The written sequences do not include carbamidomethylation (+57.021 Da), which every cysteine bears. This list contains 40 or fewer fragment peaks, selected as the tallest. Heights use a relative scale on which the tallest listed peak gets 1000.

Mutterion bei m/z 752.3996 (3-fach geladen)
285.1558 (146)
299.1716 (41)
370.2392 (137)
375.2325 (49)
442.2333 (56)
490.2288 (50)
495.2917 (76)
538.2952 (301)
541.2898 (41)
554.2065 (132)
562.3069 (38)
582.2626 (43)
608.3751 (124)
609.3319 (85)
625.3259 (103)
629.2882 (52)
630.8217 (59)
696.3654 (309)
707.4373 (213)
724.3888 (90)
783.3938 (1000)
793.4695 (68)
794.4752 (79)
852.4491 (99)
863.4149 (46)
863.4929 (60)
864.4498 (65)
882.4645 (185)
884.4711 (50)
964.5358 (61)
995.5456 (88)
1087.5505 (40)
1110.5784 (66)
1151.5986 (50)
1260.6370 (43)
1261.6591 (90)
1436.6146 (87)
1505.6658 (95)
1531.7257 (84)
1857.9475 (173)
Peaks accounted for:
- b3, 285.16
- ANL internal, 299.17
- y3, 375.23
- b5, 495.29
- y4, 538.30
- b6, 608.38
- y5, 609.33
- y6, 696.37
- b7, 707.44
- y7, 783.39
- b8, 794.48
- b9-18, 863.49
- y8-18, 864.45
- y8, 882.46
- b10-18, 964.54
- y9, 995.55
- y10, 1110.58
- b12, 1260.64
- y14-17, 1531.73
- y17, 1857.95
Proposed sequence: VANLPLVSSTYDLVSSAYISR
Match probability: 99%
Lower-ranked matches: none
Modifications: none
Molecular formula: C101H163N25O33
Error: -3.3 ppm
Share of listed intensity explained: 70%
Backbone bonds with an ion: 14 of 20
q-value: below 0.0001
Neutral mass: 2254.177 Da

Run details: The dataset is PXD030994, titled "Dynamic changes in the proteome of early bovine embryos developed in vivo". The sample is from Bos taurus. Digested with trypsin. What were the spectra measured on? timsTOF Pro.